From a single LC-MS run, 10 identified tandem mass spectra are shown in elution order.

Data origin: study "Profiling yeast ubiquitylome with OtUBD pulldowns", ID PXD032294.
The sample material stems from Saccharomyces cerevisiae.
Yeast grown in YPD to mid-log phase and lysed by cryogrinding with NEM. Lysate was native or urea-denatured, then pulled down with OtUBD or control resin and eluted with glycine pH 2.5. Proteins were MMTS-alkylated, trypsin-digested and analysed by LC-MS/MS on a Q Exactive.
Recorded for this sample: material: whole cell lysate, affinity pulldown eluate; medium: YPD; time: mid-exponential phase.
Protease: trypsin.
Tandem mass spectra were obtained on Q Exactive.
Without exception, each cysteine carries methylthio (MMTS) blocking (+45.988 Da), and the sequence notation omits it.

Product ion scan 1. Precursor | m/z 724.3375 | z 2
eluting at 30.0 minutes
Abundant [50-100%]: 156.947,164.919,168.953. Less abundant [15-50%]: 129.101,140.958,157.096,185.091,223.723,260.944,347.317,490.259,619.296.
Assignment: SPSNDSLQESQQK, probability 0.90
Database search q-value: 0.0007
Protein match: HMG2-induced ER-remodeling protein 1 (HER1, Q12276)
Neutral mass: 1446.660 Da
Order not shown by the fragments: S1-P2, S3-Q8, S10-K13
Assigned peaks: 490.259: y4 | 619.296: y5 | 185.091: b2 | 129.101: y1-H2O | 157.096: a2

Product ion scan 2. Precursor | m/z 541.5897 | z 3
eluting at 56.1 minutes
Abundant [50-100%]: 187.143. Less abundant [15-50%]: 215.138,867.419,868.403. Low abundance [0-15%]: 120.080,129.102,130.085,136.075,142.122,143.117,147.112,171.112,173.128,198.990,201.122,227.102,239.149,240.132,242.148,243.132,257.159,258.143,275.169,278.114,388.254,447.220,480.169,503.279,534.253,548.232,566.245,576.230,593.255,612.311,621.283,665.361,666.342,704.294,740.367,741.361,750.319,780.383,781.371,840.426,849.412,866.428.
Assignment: LKEPEFEESSGNEK, probability 0.90
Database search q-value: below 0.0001
Protein match: Chitin synthase 2 (CHS2, P14180)
Neutral mass: 1621.747 Da
Order not shown by the fragments: L1-E7, G11-E13
Assigned peaks: 147.112: y1 | 447.220: y4 | 534.253: y5 | 621.283: y6 | 750.319: y7 | 129.102: y1-H2O | 130.085: y1-NH3 | 258.143: y2-H2O | 120.080: immonium F

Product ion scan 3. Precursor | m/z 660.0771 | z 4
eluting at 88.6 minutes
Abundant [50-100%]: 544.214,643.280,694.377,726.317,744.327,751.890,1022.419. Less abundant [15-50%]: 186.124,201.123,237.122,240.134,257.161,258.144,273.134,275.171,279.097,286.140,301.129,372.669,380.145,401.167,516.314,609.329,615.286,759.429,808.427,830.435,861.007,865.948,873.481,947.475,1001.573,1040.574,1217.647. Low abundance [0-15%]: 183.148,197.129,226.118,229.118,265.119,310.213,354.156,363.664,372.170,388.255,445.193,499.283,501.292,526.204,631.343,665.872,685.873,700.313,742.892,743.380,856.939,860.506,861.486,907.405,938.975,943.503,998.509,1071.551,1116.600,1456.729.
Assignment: HYAGDVTYDIDGITDKNKDQLQK, probability 0.99
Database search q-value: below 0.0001
Protein match: Myosin-5 (MYO5, Q04439)
Neutral mass: 2636.279 Da
Order not shown by the fragments: H1-Y2, G4-D5, Q22-K23
Assigned peaks: 275.171: y2 | 388.255: y3 | 516.314: y4 | 631.343: y5 | 759.429: y6 | 873.481: y7 | 1001.573: y8 | 501.292: y8^2 | 1116.600: y9 | 1217.647: y10 | 609.329: y10^2 | 665.872: y11^2 | 694.377: y12^2 | 751.890: y13^2 | 808.427: y14^2 | 865.948: y15^2 | 947.475: y16^2 | 301.129: b2 | 372.170: b3 | 544.214: b5 | 643.280: b6 | 744.327: b7 | 372.669: b7^2 | 907.405: b8 | 1022.419: b9 | 257.161: y2-H2O | 258.144: y2-NH3 | 499.283: y4-NH3 | 685.873: y12-NH3^2 | 742.892: y13-H2O^2 | 743.380: y13-NH3^2 | 856.939: y15-H2O^2 | 938.975: y16-NH3^2 | 354.156: b3-H2O | 526.204: b5-H2O | 726.317: b7-H2O | 363.664: b7-H2O^2 | 445.193: b8-H2O^2 | 273.134: a2 | 615.286: a6 | 201.123: int(VT) | 229.118: int(DI) | 237.122: int(TY-CO) | 265.119: int(TY) | 279.097: int(YD) | 286.140: int(IDG) | 380.145: int(TYD) | 401.167: int(DIDG)

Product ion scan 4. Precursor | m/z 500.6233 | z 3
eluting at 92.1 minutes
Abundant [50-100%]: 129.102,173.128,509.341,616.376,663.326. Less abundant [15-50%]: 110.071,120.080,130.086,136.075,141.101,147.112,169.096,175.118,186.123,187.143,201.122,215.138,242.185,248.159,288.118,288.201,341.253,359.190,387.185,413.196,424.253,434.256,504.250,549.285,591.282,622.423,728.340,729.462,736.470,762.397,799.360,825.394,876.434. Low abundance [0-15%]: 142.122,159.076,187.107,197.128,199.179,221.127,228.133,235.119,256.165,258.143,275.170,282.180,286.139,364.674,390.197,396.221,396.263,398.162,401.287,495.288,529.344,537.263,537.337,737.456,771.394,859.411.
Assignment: IKNEQSALSQIIR, probability 0.90
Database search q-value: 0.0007
Protein match: ISWI chromatin-remodeling complex ATPase ISW2 (ISW2, Q08773)
Neutral mass: 1498.848 Da
Order not shown by the fragments: I1-K2, N3-A7
Assigned peaks: 175.118: y1 | 288.201: y2 | 401.287: y3 | 529.344: y4 | 616.376: y5 | 729.462: y6 | 242.185: b2 | 771.394: b7

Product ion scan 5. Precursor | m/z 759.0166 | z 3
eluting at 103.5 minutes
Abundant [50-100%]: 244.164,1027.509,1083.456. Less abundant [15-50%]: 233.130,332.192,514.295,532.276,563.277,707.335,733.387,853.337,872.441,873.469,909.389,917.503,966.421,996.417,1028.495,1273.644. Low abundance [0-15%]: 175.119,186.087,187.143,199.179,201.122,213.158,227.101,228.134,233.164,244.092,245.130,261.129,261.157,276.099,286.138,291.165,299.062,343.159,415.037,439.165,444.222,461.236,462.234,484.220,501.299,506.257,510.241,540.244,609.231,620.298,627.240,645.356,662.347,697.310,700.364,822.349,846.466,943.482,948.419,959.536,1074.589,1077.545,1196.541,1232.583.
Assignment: M[Oxidation]QYSTPEILLSSSDSGSNAGSK, probability 0.99
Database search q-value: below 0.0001
Protein match: Probable phosphatase PSR2 (PSR2, Q07949)
Neutral mass: 2274.028 Da
Order not shown by the fragments: M1-Q2, S4-T5, P6-E7, S17-A19, G20-K22
Assigned peaks: 291.165: y3 | 563.277: y6 | 620.298: y7 | 707.335: y8 | 822.349: y9 | 909.389: y10 | 996.417: y11 | 1083.456: y12 | 1196.541: y13 | 276.099: b2 | 439.165: b3 | 627.240: b5 | 853.337: b7 | 966.421: b8 | 609.231: b5-H2O | 948.419: b8-H2O | 286.138: int(STP)

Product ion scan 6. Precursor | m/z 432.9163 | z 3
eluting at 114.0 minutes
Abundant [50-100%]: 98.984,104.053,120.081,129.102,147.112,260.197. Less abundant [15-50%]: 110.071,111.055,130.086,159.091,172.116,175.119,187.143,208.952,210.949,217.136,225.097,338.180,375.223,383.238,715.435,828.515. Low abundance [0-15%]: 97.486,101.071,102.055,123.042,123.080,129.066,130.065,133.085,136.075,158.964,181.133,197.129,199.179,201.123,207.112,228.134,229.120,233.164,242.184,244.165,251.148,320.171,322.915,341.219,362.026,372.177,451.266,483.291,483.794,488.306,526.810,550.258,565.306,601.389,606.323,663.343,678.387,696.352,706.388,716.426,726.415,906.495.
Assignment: MLSHINIIDLK, probability 0.99
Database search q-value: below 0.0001
Protein match: Serine/threonine-protein kinase RIM11/MSD1 (RIM11, P38615)
Neutral mass: 1295.727 Da
Order not shown by the fragments: M1-L2
Assigned peaks: 147.112: y1 | 260.197: y2 | 375.223: y3 | 488.306: y4 | 601.389: y5 | 715.435: y6 | 828.515: y7 | 483.291: y8^2 | 526.810: y9^2 | 696.352: b6 | 129.102: y1-H2O | 130.086: y1-NH3 | 242.184: y2-H2O | 217.136: a2 | 320.171: int(LSH-H2O) | 338.180: int(LSH) | 341.219: int(INI) | 451.266: int(LSHI) | 104.053: immonium M | 110.071: immonium H | 483.794: y8^2 13C

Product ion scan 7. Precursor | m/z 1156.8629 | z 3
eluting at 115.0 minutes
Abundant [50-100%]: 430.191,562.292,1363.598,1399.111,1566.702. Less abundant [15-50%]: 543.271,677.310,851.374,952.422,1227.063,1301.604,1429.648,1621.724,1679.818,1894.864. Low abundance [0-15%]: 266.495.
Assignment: NISDLEAGTDTNDIDNTIHQTTFTSSDGTTQR, probability 0.90
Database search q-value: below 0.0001
Protein match: Probable ATP-dependent permease (ADP1, P25371)
Neutral mass: 3467.567 Da
Order not shown by the fragments: N1-D4, G8-D10, T11-D15, N16-T17, T21-F23, G28-R32
Assigned peaks: 562.292: y5 | 677.310: y6 | 851.374: y8 | 952.422: y9 | 1301.604: y12 | 1429.648: y13 | 1566.702: y14 | 1679.818: y15 | 1894.864: y17 | 1227.063: y22^2 | 1363.598: y25^2 | 1399.111: y26^2 | 430.191: b4 | 543.271: b5

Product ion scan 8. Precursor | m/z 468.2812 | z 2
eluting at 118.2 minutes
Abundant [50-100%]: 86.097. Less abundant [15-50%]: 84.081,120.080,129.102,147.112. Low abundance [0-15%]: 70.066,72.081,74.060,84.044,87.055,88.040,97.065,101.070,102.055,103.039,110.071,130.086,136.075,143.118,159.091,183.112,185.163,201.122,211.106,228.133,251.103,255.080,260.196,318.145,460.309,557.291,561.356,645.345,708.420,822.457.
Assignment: LNFTSIIK, probability 0.99
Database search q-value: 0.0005
Protein match: Putative zinc metalloprotease TRE2 (TRE2, Q08693)
Neutral mass: 934.548 Da
Order not shown by the fragments: S5-I6
Assigned peaks: 147.112: y1 | 260.196: y2 | 460.309: y4 | 561.356: y5 | 708.420: y6 | 822.457: y7 | 228.133: b2 | 129.102: y1-H2O | 130.086: y1-NH3 | 211.106: b2-NH3 | 183.112: int(SI-H2O) | 201.122: int(SI) | 74.060: immonium T | 84.081: immonium K-NH3 | 86.097: immonium L/I | 87.055: immonium N | 120.080: immonium F

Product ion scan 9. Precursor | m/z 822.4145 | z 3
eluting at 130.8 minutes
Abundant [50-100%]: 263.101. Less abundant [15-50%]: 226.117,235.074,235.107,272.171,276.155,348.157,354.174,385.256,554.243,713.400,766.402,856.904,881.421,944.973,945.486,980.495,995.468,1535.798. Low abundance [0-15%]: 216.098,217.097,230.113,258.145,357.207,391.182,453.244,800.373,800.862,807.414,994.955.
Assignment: FDVNTPQQVNDKVVDLVYDEK, probability 0.90
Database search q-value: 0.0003
Protein match: Uncharacterized endoplasmic reticulum membrane protein YJR015W (YJR015W, P47090)
Neutral mass: 2464.222 Da
Order not shown by the fragments: F1-D2, V3-T5, P6-Q8, V9-V13, L16-V17, E20-K21
Assigned peaks: 276.155: y2 | 391.182: y3 | 554.243: y4 | 766.402: y6 | 881.421: y7 | 980.495: y8 | 1535.798: y13 | 944.973: y16^2 | 263.101: b2 | 258.145: y2-H2O | 235.107: a2 | 216.098: int(NT) | 226.117: int(PQ) | 354.174: int(PQQ) | 453.244: int(PQQV)

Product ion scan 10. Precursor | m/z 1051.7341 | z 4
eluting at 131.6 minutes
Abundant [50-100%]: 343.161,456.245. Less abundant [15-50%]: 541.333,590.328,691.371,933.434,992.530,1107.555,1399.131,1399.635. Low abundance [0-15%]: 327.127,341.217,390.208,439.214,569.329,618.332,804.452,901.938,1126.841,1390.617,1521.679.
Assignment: LLNDIMETSFNEPNDSHINSMSSYNDKDSTLTSISQR, probability 0.90
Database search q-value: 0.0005
Protein match: Uncharacterized membrane protein TOS7 (TOS7, Q08157)
Neutral mass: 4202.907 Da
Order not shown by the fragments: L1-N3, M6-E12, P13-D26, S29-T30, S33-I34, S35-R37
Assigned peaks: 390.208: y3 | 590.328: y5 | 691.371: y6 | 804.452: y7 | 992.530: y9 | 1107.555: y10 | 618.332: y11^2 | 1399.131: y25^2 | 341.217: b3 | 456.245: b4 | 569.329: b5 | 439.214: b4-NH3 | 1390.617: b12-NH3 | 541.333: a5 | 327.127: int(PND) | 343.161: int(LND) | 1399.635: y25^2 13C